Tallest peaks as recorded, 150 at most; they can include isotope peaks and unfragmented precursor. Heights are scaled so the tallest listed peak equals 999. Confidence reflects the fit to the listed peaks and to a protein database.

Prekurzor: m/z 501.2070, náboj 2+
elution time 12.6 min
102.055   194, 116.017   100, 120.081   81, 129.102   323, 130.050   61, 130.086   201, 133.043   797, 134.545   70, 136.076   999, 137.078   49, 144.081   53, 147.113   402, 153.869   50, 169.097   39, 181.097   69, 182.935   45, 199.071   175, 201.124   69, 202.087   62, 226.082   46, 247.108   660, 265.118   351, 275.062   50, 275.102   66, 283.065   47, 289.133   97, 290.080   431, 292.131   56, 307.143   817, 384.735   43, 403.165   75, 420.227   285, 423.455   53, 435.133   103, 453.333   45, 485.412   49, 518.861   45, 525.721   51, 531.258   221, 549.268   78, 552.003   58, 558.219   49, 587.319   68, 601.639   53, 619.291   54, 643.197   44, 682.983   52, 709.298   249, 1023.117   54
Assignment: EYC[+57.0215]ELC[+57.0215]K
ID confidence: 0.99
PTMs: carbamidomethylation on C3 and carbamidomethylation on C6
Monoisotopic mass: 1000.3994 Da
Error: +0.0 ppm
Intensity explained: 70%
Backbone bonds with an ion: 5 of 6
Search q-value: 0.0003
Protein match: E3 ubiquitin-protein ligase MARCHF6 (Marchf6, Q6ZQ89)
Precursor neutral mass: 1000.399 Da
Identified fragments: 102.055 a1, 129.102 y1-H2O, 130.086 y1-NH3, 133.043 C(cam) immonium, 136.076 Y immonium, 137.078 Y immonium M+1, 147.113 y1, 265.118 a2, 275.102 b2-H2O, 289.133 y2-H2O, 290.080 int. C[+57.0215]E, 307.143 y2, 403.165 int. C[+57.0215]EL, 420.227 y3, 435.133 b3-H2O, 531.258 y4-H2O, 549.268 y4, 709.298 y5

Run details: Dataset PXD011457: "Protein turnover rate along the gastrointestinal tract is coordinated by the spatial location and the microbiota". The sample material stems from Mus musculus. Conditions of this sample: fraction: SAX fraction pH 3. The enzyme used for digestion was trypsin. The peptide ions were fragmented by HCD.